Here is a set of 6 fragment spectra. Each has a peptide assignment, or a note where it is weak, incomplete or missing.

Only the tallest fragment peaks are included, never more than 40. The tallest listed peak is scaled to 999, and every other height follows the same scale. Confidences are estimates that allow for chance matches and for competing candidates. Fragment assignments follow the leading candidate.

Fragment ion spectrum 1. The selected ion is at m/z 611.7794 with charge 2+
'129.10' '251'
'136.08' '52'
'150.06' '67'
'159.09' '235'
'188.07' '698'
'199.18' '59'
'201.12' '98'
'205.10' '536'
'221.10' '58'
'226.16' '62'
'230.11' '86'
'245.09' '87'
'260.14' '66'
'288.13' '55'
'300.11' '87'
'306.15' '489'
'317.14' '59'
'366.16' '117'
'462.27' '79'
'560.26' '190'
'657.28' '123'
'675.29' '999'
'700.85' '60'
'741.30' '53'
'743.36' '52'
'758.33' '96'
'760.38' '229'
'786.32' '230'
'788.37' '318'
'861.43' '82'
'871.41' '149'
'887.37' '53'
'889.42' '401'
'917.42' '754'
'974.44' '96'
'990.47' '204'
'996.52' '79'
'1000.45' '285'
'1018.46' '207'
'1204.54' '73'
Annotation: y1 +W at 205.10, y2 +T at 306.15, b2 +C[Carbamidomethyl]R at 317.14, b4 +KD at 560.26, b5 +D at 675.29, b6 +L at 788.37, b7 +E at 917.42, b8 +T at 1018.46, y2-H2O at 288.13, b2-NH3 at 300.11, b5-H2O at 657.28, b8-H2O at 1000.45, a6 at 760.38, a7 at 889.42, a8 at 990.47, Imm-W at 159.09
Candidates:
1. C[Carbamidomethyl]RKDDLETW | 99%
Calculated monoisotopic mass: 1221.5448 Da
Bonds covered: 6 of 8
Neutral mass: 1221.544 Da
Residues whose order the peaks leave open: C1-R2, K3-D4

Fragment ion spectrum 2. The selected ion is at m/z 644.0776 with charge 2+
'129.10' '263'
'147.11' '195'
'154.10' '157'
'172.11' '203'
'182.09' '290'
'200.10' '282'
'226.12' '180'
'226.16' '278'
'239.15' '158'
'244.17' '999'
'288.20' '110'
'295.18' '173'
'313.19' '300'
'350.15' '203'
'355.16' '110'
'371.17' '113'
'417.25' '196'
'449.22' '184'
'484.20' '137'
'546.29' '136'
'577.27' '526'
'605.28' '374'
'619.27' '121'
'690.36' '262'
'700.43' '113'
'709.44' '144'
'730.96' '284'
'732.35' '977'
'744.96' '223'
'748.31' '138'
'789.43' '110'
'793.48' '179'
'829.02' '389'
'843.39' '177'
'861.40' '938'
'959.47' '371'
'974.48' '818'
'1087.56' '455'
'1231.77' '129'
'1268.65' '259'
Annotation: nothing assigned
Candidates: not identified
Neutral mass: 1286.141 Da

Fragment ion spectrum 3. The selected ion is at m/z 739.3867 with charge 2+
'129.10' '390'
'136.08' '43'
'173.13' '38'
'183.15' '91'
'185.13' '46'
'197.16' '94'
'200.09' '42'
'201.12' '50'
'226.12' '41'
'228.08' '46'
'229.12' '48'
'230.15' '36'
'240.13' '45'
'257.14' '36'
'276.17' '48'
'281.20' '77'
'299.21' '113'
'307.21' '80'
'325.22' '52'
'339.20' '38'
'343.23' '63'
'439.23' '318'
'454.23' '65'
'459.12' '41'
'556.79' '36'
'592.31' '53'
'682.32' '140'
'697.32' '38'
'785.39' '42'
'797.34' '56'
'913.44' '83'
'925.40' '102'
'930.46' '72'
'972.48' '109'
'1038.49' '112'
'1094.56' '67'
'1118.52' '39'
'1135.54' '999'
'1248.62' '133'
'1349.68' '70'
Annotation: y12 at 1349.68, b7 at 785.39, b8 +Q at 913.44, b10++ +KA at 556.79, b11++ +A at 592.31, b2-NH3 at 226.12, b4-NH3 at 454.23, b10-H2O at 1094.56, Imm-Y at 136.08
Candidates:
1. KNDLNAEQKAAIY | 90%
Calculated monoisotopic mass: 1476.7573 Da
Bonds covered: 5 of 12
Protein match: Uncharacterized protein byn-1 (byn-1, Q20932)
Organism: Caenorhabditis elegans
Neutral mass: 1476.759 Da
Residues whose order the peaks leave open: N2-E7, K9-A10, I12-Y13

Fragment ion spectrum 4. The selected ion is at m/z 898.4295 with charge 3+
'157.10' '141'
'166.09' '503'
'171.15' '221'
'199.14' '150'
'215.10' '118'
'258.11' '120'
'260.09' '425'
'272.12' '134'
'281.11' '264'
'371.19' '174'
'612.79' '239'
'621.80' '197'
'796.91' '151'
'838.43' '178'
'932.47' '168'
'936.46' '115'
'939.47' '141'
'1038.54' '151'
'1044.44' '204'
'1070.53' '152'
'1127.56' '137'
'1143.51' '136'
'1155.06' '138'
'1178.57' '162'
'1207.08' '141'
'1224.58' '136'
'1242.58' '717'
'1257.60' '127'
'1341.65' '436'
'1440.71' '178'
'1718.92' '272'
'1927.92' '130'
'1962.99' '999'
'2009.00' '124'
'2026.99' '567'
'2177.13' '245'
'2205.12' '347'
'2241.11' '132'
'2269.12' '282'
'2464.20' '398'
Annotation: y1 +F at 166.09, y2 +D at 281.11, b2 +VG at 157.10, b4 +VD at 371.19, b18 at 2026.99, b19++ +L at 1070.53, b20 +E at 2269.12, b21++ +S at 1178.57, b22++ +G at 1207.08, b9-H2O at 939.47, b16-CH4SO at 1718.92, b18-CH4SO at 1962.99, b18-H2O at 2009.00, b20-CH4SO at 2205.12, b23-CH4SO at 2464.20, a20 at 2241.11, int SGD at 260.09, int GVD at 272.12
Candidates:
1. VGVDVSRPM[Oxidation]LEIARQDEDLESGDF | 90%
Calculated monoisotopic mass: 2692.2650 Da
Bonds covered: 8 of 23
Protein match: Methyltransferase BUD23 (C27F2.4, Q18257)
Organism: Caenorhabditis elegans
Neutral mass: 2692.267 Da
Residues whose order the peaks leave open: V1-G2, V3-D4, V5-D18

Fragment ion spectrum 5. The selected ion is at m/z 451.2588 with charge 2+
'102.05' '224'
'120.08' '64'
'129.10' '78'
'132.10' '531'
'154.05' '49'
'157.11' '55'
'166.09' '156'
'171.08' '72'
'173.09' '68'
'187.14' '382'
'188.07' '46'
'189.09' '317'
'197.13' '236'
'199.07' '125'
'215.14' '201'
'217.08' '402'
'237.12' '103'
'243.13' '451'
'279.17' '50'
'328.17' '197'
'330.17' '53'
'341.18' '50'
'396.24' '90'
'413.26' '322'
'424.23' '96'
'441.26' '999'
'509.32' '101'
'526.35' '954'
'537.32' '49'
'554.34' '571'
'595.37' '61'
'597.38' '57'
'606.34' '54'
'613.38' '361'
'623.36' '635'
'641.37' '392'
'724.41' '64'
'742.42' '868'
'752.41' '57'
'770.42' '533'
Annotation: y1 +L at 132.10, b3 +RNG at 328.17, b4 +L at 441.26, b5 +I at 554.34, b6 +S at 641.37, b7 +E at 770.42, y2-H2O at 243.13, y3-H2O at 330.17, b4-NH3 at 424.23, b5-NH3 at 537.32, b6-H2O at 623.36, b7-H2O at 752.41, a4 at 413.26, a5 at 526.35, a6 at 613.38, a7 at 742.42, int SE-CO at 189.09, int SE-H2O at 199.07, int SE at 217.08, Imm-E at 102.05
Candidates:
1. RNGLISEL | 50%
2. RNGLISEI | 50%
Neutral mass: 900.503 Da

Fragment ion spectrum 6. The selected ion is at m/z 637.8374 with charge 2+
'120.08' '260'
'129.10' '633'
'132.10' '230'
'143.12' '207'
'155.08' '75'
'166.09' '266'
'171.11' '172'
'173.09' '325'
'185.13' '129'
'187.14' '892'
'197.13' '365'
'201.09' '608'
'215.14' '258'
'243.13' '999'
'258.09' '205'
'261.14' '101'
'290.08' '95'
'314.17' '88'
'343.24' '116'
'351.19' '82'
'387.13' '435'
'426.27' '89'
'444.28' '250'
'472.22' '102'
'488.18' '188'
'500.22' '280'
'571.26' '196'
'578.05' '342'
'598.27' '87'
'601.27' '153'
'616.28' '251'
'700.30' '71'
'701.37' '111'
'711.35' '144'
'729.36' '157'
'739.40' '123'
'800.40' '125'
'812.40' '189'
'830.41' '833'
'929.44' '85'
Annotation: y1 +L at 132.10, y2 +E at 261.14, b2 +TL at 215.14, b3 +K at 343.24, b4 +T at 444.28, b6 +PC[Carbamidomethyl] at 701.37, b6++ at 351.19, b7 +E at 830.41, y2-H2O at 243.13, y3-H2O at 314.17, b2-H2O at 197.13, b4-H2O at 426.27, b7-H2O at 812.40, a2 at 187.14, int AE-CO at 173.09, int IA at 185.13, int AE at 201.09, int PC[Carbamidomethyl] at 258.09, int C[Carbamidomethyl]E at 290.08, int PC[Carbamidomethyl]E at 387.13, int TPC[Carbamidomethyl]E at 488.18, int PC[Carbamidomethyl]EI at 500.22, int PC[Carbamidomethyl]EIA at 571.26
Candidates:
1. TLKTPC[Carbamidomethyl]EIAEL | 99%
Calculated monoisotopic mass: 1273.6588 Da
Bonds covered: 7 of 10
Protein match: CABIT domain-containing protein (lin-24, Q17410)
Organism: Caenorhabditis elegans
Neutral mass: 1273.660 Da
Residues whose order the peaks leave open: T1-L2, P5-C6, I8-A9

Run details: Organism(s): Caenorhabditis elegans. Proteins were subjected to digestion with chymotrypsin.